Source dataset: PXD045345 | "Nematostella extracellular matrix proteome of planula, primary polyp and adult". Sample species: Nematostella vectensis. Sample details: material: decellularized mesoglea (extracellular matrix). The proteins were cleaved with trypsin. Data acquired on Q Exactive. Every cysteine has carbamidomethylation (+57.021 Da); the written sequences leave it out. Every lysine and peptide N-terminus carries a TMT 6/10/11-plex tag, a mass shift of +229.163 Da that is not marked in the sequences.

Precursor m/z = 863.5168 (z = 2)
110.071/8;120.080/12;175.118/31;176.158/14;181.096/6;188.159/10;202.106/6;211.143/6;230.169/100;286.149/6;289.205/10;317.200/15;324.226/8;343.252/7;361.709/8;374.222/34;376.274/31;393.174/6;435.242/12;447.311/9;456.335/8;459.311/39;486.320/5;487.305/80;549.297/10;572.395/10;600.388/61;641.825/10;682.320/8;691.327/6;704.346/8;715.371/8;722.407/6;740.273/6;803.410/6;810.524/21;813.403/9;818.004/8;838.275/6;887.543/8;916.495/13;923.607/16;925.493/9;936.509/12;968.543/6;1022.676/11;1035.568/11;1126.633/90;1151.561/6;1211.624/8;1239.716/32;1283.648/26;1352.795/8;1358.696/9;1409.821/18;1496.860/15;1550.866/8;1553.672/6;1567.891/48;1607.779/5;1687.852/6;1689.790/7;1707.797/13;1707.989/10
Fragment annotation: y1 +R (175.118); y5 (704.346); y6 +V (803.410); y7 +L (916.495); y9 +PI (1126.633); y10 +L (1239.716); y11 +I (1352.795); y12 +G (1409.821); b1 +S (317.200); b2 +G (374.222); b3 +I (487.305); b4 +L (600.388); b6 +PI (810.524); b7 +L (923.607); b8 +V (1022.676); y2-NH3 (286.149); a1 (289.205); a3 (459.311); a4 (572.395); internal-LP (211.143); internal-ILP (324.226); cleaved tag (230.169)
Match: SGILPILVQCLQR
Assignment confidence: 0.99
Elemental formula: C74[13C]4H137N20[15N]O20S
Mass error: +1.0 ppm
Explained intensity: 59%
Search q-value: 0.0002
Precursor neutral mass: 1725.019 Da